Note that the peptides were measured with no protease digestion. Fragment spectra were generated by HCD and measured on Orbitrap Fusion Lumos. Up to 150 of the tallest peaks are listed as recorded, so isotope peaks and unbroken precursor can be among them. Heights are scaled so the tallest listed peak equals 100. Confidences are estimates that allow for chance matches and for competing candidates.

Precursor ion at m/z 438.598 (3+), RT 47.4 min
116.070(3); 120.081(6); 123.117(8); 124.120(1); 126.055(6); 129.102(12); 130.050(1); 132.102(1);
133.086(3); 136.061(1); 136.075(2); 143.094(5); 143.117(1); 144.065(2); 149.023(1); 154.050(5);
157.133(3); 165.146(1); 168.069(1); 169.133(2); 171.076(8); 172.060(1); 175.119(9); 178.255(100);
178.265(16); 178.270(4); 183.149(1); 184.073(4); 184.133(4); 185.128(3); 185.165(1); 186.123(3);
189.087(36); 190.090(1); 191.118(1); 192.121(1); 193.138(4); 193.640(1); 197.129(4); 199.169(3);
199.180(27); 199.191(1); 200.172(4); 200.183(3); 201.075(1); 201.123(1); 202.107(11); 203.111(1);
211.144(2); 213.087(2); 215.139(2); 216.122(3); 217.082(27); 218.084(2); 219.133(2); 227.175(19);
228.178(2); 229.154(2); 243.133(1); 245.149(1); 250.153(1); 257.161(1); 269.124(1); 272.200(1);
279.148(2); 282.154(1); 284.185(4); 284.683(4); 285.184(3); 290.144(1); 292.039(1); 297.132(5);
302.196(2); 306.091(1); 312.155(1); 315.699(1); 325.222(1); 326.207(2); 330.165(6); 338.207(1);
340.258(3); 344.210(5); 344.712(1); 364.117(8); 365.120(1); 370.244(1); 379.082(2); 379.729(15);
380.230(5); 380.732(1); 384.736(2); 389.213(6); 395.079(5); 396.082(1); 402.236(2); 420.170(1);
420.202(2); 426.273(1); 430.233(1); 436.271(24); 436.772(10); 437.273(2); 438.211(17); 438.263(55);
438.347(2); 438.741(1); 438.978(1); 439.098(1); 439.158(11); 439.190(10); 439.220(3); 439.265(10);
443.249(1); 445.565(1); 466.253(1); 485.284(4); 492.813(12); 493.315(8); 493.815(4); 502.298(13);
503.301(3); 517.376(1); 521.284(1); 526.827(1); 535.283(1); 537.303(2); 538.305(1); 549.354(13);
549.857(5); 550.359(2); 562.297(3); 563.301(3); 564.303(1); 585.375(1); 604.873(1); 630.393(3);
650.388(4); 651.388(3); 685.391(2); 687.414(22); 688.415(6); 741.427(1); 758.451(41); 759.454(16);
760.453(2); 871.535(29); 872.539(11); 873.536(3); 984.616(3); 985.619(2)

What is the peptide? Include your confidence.
SEIIIAGKLVDR (confident)

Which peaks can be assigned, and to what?
157.13 int. IA-CO; 175.12 y1; 185.13 int. IA; 186.12 int. GK; 189.09 a2; 190.09 a2 iso1; 199.18 int. II-CO; 200.18 int. II-CO iso1; 215.14 int. EI-CO; 217.08 b2; 218.08 b2 iso1; 227.18 int. II; 228.18 int. II iso1; 243.13 int. EI; 257.16 int. AGK; 290.14 y2; 312.16 b3-H2O; 315.70 y5^2; 330.17 b3; 340.26 int. III; 344.21 y6^2; 344.71 y6^2 iso1; 370.24 int. IAGK; 379.73 y7^2; 380.23 y7^2 iso1; 380.73 y7^2 iso2; 389.21 y3; 436.27 y8^2; 436.77 y8^2 iso1; 437.27 y8^2 iso2; 443.25 b4; 492.81 y9^2; 493.32 y9^2 iso1; 493.82 y9^2 iso2; 502.30 y4; 503.30 y4 iso1; 549.35 y10^2; 549.86 y10^2 iso1; 550.36 y10^2 iso2; 604.87 y11-H2O^2; 630.39 y5; 687.41 y6; 688.42 y6 iso1; 741.43 y7-NH3; 758.45 y7; 759.45 y7 iso1; 760.45 y7 iso2; 871.54 y8; 872.54 y8 iso1; 873.54 y8 iso2; 984.62 y9; 985.62 y9 iso1

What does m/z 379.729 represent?
The identity of the m/z 379.729 peak is y7^2: the last 7 residues (AGKLVDR), charge 2+.

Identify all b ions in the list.
b2, b3 and b4.